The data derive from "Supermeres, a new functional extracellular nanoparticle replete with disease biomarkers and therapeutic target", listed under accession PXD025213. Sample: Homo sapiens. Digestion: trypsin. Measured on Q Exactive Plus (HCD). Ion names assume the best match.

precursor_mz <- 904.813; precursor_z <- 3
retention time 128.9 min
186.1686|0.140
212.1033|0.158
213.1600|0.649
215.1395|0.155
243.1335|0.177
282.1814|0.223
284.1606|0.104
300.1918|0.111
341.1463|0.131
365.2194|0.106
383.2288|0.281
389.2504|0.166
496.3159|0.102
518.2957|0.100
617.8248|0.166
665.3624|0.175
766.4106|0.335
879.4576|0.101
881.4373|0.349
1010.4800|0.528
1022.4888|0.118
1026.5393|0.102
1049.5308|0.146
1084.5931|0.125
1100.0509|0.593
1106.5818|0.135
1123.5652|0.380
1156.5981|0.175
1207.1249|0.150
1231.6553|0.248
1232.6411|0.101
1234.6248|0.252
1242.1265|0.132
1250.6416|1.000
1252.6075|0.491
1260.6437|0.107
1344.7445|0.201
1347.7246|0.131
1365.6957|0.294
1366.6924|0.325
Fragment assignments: none
Possible peptides: no confident match